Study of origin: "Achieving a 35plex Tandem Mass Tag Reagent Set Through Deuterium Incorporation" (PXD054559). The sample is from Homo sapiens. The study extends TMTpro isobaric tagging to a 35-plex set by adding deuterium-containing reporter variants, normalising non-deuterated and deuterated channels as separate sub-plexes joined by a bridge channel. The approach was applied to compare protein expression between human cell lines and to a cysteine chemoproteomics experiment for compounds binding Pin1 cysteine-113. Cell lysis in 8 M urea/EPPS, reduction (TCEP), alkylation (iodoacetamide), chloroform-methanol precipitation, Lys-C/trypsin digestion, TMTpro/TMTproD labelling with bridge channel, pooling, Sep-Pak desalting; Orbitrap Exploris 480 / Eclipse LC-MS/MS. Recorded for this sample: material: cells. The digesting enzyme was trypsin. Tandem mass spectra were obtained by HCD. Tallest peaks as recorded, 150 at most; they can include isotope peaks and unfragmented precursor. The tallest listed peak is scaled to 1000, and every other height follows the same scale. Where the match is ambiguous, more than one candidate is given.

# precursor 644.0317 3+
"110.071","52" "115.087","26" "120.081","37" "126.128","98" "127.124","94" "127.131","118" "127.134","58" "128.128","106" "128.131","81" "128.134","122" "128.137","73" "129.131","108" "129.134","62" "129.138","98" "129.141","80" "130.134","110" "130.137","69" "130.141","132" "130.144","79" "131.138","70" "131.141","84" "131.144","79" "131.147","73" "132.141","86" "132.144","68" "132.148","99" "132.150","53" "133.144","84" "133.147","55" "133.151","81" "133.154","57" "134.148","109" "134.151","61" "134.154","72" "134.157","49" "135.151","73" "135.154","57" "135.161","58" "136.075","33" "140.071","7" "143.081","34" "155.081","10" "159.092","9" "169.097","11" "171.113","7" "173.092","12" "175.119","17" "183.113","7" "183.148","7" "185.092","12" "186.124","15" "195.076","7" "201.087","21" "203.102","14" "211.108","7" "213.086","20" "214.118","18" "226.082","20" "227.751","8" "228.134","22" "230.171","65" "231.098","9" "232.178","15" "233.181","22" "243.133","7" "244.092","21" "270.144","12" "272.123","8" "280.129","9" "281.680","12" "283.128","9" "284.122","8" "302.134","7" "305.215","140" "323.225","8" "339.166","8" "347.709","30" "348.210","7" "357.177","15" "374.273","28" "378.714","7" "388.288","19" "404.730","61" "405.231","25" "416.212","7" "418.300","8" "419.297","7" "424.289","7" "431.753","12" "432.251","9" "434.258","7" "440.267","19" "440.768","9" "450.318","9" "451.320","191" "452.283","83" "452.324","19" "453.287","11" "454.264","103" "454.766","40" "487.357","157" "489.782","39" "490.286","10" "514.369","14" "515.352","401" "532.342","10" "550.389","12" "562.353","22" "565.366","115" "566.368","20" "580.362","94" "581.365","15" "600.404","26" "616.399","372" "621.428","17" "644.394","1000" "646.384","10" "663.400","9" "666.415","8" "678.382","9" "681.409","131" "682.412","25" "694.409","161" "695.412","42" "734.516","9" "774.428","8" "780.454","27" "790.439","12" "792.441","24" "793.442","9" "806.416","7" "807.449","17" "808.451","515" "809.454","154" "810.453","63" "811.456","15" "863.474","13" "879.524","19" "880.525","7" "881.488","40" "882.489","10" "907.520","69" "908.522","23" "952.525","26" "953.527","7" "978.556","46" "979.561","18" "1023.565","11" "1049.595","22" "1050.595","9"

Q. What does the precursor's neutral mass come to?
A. Neutral mass: 1929.073 Da; formula: (m/z − 1.00728) × 3.

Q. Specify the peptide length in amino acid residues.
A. Length: 12 residues.

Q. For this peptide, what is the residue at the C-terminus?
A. Lysine [K].

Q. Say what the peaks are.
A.
- 451.320: y1 +K[TMTpro]
- 580.362: y2 +E
- 681.409: y3 +T
- 881.488: y5 +AE
- 952.525: y6 +A
- 1023.565: y7 +A
- 452.283: b1 +[TMTpro]-F
- 565.366: b2 +L
- 694.409: b3 +E
- 808.451: b4 +N
- 907.520: b5 +V
- 978.556: b6 +A
- 1049.595: b7 +A
- 562.353: y2-H2O
- 281.680: y2-H2O++
- 663.400: y3-H2O
- 792.441: y4-H2O
- 863.474: y5-H2O
- 790.439: b4-H2O
- 424.289: a1
- 666.415: a3
- 780.454: a4
- 879.524: a5
- 115.087: int(AA-CO)
- 143.081: int(AA)
- 171.113: int(VA)
- 173.092: int(AE-CO)
- 186.124: int(NV-CO)
- 201.087: int(AE)
- 203.102: int(ET-CO)
- 213.086: int(ET-H2O)
- 214.118: int(NV)
- 226.082: int(EN-H2O)
- 231.098: int(ET)
- 243.133: int(LE)
- 244.092: int(EN)
- 272.123: int(AAE)
- 284.122: int(AET-H2O)
- 302.134: int(AET)
- 339.166: int(LEN-H2O)
- 357.177: int(LEN)
- 120.081: immonium F
- 305.215: whole tag
- 126.128: reporter ion
- 127.124: reporter ion
- 127.131: reporter ion
- 127.134: reporter ion
- 128.128: reporter ion
- 128.131: reporter ion
- 128.134: reporter ion
- 128.137: reporter ion
- 129.131: reporter ion
- 129.134: reporter ion
- 129.138: reporter ion
- 129.141: reporter ion
- 130.134: reporter ion
- 130.137: reporter ion
- 130.141: reporter ion
- 130.144: reporter ion
- 131.138: reporter ion
- 131.141: reporter ion
- 131.144: reporter ion
- 131.147: reporter ion
- 132.141: reporter ion
- 132.144: reporter ion
- 132.148: reporter ion
- 132.150: reporter ion
- 133.144: reporter ion
- 133.147: reporter ion
- 133.151: reporter ion
- 133.154: reporter ion
- 134.148: reporter ion
- 134.151: reporter ion
- 134.154: reporter ion
- 134.157: reporter ion
- 135.151: reporter ion
- 135.154: reporter ion
- 135.161: reporter ion
- 452.324: y1 isotope
- 453.287: b1 isotope
- 566.368: b2 isotope
- 581.365: y2 isotope
- 682.412: y3 isotope
- 695.412: b3 isotope
- 793.442: y4-H2O isotope
- 809.454: b4 isotope
- 810.453: b4 2nd isotope
- 811.456: b4 3rd isotope
- 880.525: a5 isotope
- 882.489: y5 isotope
- 908.522: b5 isotope
- 953.527: y6 isotope
- 979.561: b6 isotope
- 1050.595: b7 isotope

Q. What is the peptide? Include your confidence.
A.
- [TMTpro]-FLENVAAAETEK[TMTpro] (firm)